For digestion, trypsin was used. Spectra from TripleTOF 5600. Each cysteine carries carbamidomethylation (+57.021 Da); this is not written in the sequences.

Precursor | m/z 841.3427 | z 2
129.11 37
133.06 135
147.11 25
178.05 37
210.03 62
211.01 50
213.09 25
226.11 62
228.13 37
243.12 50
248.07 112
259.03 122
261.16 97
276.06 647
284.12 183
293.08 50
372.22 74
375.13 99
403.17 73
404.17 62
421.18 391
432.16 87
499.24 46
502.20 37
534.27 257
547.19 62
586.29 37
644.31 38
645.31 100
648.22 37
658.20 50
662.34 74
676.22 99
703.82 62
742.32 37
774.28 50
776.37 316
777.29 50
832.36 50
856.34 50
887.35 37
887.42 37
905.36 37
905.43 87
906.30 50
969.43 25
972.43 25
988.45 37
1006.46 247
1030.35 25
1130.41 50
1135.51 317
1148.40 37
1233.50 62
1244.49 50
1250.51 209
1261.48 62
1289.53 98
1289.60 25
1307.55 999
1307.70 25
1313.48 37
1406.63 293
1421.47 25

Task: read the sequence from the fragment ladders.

The precursor is at m/z 841.3427, its charge is 2+, and its neutral mass is 1680.671 Da.

y-ion ladder, read starting at the C-terminus, from H2O plus a proton (19.018):
y2 261.16: +242.14 = a gap that may be E + L/I, or K + N (this step gives no order)
y3 421.18: +160.02 = C(+57.02)
y4 534.27: +113.09 = L/I
y5 662.34: +128.07 = Q
y6 776.37: +114.03 = N
y7 905.43: +129.06 = E
y8 1006.46: +101.03 = T
y9 1135.51: +129.05 = E
y11 1307.55: +172.04 = a gap that may be D + G (this step gives no order)
y12 1406.63: +99.08 = V
Going from the last y ion to the whole peptide (MH+): 275.05 = a gap that may be C(+57.02) + D (this step gives no order)

Stepping through the b ions from the N-terminus, beginning from a proton (1.007):
b2 276.06: +275.05 = a gap that may be C(+57.02) + D (this step gives no order)
b3 375.13: +99.07 = V
b4 432.16: +57.03 = G
b5 547.19: +115.03 = D
b6 676.22: +129.03 = E
b8 906.30: +230.08 = a gap that may be E + T (this step gives no order)
b10 1148.40: +242.10 = a gap that may be N + Q (this step gives no order)
b11 1261.48: +113.08 = L/I
From the last b ion to the whole peptide (MH+ - H2O): 402.19 = an unread stretch

These singly charged ions give only part of the sequence: <275.05>VGDETENQLC<242.14>. L = Leu or Ile.

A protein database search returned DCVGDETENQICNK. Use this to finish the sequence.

275.05: DC[Carbamidomethyl], 275.058 by calculation
242.14: NK, 242.138 by calculation
The whole peptide comes to 1680.672 Da, against 1680.671 measured.

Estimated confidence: very strong, 99%
Annotated peaks:
mz,ion
261.16,y2 +NK
421.18,y3 +C
534.27,y4 +I
662.34,y5 +Q
776.37,y6 +N
905.43,y7 +E
1006.46,y8 +T
1135.51,y9 +E
1250.51,y10 +D
1307.55,y11 +G
1406.63,y12 +V
703.82,y12++
276.06,b2 +DC
375.13,b3 +V
432.16,b4 +G
547.19,b5 +D
676.22,b6 +E
906.30,b8 +TE
1148.40,b10 +NQ
1261.48,b11 +I
404.17,y3-NH3
645.31,y5-NH3
887.42,y7-H2O
988.45,y8-H2O
1233.50,y10-NH3
1289.53,y11-H2O
658.20,b6-H2O
1130.41,b10-H2O
1244.49,b11-NH3
248.07,a2